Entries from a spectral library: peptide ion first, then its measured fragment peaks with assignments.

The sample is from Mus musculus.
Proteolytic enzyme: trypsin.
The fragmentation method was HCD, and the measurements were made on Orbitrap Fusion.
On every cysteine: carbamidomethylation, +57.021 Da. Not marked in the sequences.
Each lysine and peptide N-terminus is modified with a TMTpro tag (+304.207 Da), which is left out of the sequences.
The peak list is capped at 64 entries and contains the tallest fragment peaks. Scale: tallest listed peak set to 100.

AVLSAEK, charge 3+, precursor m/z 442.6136
- 102.055 (7) (immonium E)
- 110.071 (3)
- 113.071 (2)
- 120.081 (2)
- 136.076 (1)
- 141.066 (2) (int(SA-18))
- 149.532 (2)
- 149.541 (2)
- 149.551 (4)
- 149.560 (9)
- 149.571 (7)
- 149.581 (4)
- 149.590 (2)
- 149.609 (2)
- 149.617 (1)
- 155.082 (2)
- 159.077 (6) (int(SA))
- 173.092 (8) (int(AE-28))
- 173.500 (2)
- 183.113 (7) (int(LS-18))
- 194.648 (4)
- 201.087 (4) (int(AE))
- 201.124 (2) (int(LS))
- 226.164 (6) (y1^2+)
- 226.231 (1)
- 230.171 (7)
- 232.177 (2)
- 233.609 (1)
- 234.184 (1)
- 281.680 (9) (y2-18^2+)
- 305.215 (17) (whole tag)
- 321.188 (2)
- 323.225 (1)
- 329.218 (2)
- 338.222 (2)
- 348.258 (13) (a1)
- 350.738 (4)
- 375.250 (6)
- 376.253 (88) (b1)
- 388.290 (4)
- 418.299 (2)
- 447.326 (12) (a2)
- 450.319 (4)
- 451.321 (56) (y1)
- 474.318 (10)
- 475.321 (100) (b2)
- 517.367 (2)
- 560.411 (5) (a3)
- 562.354 (10) (y2-18)
- 579.357 (1)
- 580.364 (26) (y2)
- 587.400 (4)
- 588.405 (31) (b3)
- 647.442 (3) (a4)
- 651.401 (11) (y3)
- 656.425 (4)
- 657.427 (26) (b4-18)
- 675.437 (12) (b4)
- 720.423 (2) (y4-18)
- 728.466 (3) (b5-18)
- 738.433 (6) (y4)
- 762.571 (2)
- 805.394 (2)
- 1215.400 (2)
Conf.: 98%

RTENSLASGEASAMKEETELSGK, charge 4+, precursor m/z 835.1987
- 110.072 (24)
- 143.118 (17)
- 171.113 (32)
- 173.494 (42)
- 173.503 (97)
- 228.134 (26)
- 230.171 (29)
- 291.183 (15)
- 300.157 (16)
- 305.216 (23) (whole tag)
- 323.225 (36)
- 404.284 (25)
- 418.000 (14)
- 432.089 (15)
- 451.322 (73) (y1)
- 477.113 (16)
- 477.157 (19)
- 477.196 (19)
- 477.773 (23)
- 502.741 (15)
- 503.290 (14) (b6^2+)
- 508.344 (56) (y2)
- 534.244 (14)
- 534.289 (15)
- 538.357 (35)
- 538.806 (14) (b7^2+)
- 565.366 (20)
- 582.229 (14)
- 595.375 (35) (y3)
- 610.833 (26) (b9^2+)
- 651.441 (27)
- 652.398 (16)
- 675.356 (37) (b10^2+)
- 675.902 (24)
- 708.458 (19) (y4)
- 710.873 (20) (b11^2+)
- 730.431 (20)
- 735.473 (22)
- 744.429 (100)
- 789.912 (22) (b13^2+)
- 794.327 (28)
- 800.747 (17) (b17^3+)
- 800.973 (34)
- 802.934 (52)
- 807.527 (17)
- 826.193 (17)
- 837.504 (17) (y5)
- 877.445 (20) (b19^3+)
- 903.561 (79)
- 915.142 (30) (b20^3+)
- 938.550 (27) (y6)
- 993.026 (19)
- 1021.450 (31)
- 1054.871 (18)
- 1059.554 (44)
- 1122.497 (26)
- 1162.086 (16)
- 1171.576 (18)
- 1175.641 (17)
- 1196.629 (19) (y8)
- 1223.557 (33)
- 1233.263 (19)
- 1508.270 (19)
- 1509.750 (18)
Conf.: 99%

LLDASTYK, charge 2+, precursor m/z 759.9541
- 110.071 (18)
- 120.081 (11)
- 136.076 (15) (immonium Y)
- 156.077 (16)
- 173.149 (8)
- 173.494 (15)
- 173.503 (40)
- 179.170 (8)
- 183.150 (9)
- 216.098 (9)
- 230.114 (12)
- 230.171 (55)
- 232.177 (14)
- 233.181 (24)
- 235.119 (17)
- 253.130 (16)
- 305.215 (72) (whole tag)
- 388.289 (24)
- 390.305 (46) (a1)
- 418.300 (100) (b1)
- 419.258 (9)
- 451.321 (87) (y1)
- 477.302 (8)
- 508.343 (16)
- 522.361 (13)
- 531.384 (29) (b2)
- 564.406 (13)
- 589.363 (10)
- 614.385 (37) (y2)
- 646.411 (90) (b3)
- 660.446 (13)
- 702.450 (11)
- 715.434 (30) (y3)
- 717.450 (27) (b4)
- 719.389 (8)
- 750.954 (13) (precursor-18^2+)
- 784.447 (10)
- 802.465 (29) (y4)
- 804.482 (29) (b5)
- 821.492 (11)
- 873.502 (50) (y5)
- 887.514 (16) (b6-18)
- 905.528 (29) (b6)
- 914.498 (8)
- 988.530 (27) (y6)
- 1025.521 (7)
- 1040.600 (10) (a7)
- 1050.578 (18) (b7-18)
- 1068.592 (22) (b7)
- 1100.575 (12)
- 1101.611 (47) (y7)
- 1214.686 (19)
- 1287.728 (10)
- 1289.732 (12)
- 1340.752 (11)
- 1345.767 (8)
- 1346.770 (11)
- 1355.753 (7)
- 1357.766 (51)
- 1358.765 (83)
- 1360.774 (34)
- 1361.776 (53)
- 1362.777 (54)
- 1363.783 (61)
Conf.: 99%